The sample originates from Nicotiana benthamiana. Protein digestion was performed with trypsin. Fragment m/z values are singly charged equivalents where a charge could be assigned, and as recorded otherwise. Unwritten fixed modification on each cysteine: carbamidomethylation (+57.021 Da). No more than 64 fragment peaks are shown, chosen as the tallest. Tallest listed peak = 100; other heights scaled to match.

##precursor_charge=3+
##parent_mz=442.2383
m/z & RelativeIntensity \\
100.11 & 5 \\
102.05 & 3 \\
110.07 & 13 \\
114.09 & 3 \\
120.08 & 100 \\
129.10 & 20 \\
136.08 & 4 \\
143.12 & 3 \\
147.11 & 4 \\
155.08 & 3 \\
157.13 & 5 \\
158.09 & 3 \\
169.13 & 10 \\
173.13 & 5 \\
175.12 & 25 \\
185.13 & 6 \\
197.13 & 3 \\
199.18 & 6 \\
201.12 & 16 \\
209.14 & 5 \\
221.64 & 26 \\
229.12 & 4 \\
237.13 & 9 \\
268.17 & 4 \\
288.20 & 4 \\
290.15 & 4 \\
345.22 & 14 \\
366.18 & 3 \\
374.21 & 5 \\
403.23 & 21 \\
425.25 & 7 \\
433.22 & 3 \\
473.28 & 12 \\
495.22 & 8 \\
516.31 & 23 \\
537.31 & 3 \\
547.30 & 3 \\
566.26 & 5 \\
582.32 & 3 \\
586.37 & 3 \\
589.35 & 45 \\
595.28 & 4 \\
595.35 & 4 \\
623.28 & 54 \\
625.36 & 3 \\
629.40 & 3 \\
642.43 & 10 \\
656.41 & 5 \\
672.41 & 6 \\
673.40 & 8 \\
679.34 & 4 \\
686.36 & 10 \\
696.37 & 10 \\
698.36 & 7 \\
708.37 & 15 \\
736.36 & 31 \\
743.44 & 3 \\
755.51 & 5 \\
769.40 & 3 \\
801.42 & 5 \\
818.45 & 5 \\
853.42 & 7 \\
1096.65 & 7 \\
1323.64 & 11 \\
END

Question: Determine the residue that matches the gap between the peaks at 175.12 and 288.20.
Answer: The peaks are 113.08 apart, matching leucine or isoleucine (L/I) with residue mass 113.08.

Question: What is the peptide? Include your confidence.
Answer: HVEEAGIFPGLR
Chance of being right: 0.99

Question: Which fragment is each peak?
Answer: 102.05 immonium E | 110.07 immonium H | 120.08 immonium F | 155.08 internal PG | 158.09 y1-NH3 | 175.12 y1 | 201.12 internal VE-CO | 209.14 a2 | 221.64 y4²⁺ | 229.12 internal VE | 237.13 b2 | 268.17 internal PGL | 288.20 y2 | 345.22 y3 | 366.18 b3 | 425.25 y4-NH3 | 433.22 b8-H2O²⁺ | 495.22 b4 | 566.26 b5 | 589.35 y5 | 595.28 a6 | 623.28 b6 | 708.37 a7 | 736.36 b7

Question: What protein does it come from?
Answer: Small ribosomal subunit protein bS1c (LOC104248747, A0A1U7YJQ4, Nicotiana sylvestris), residues 141 to 152.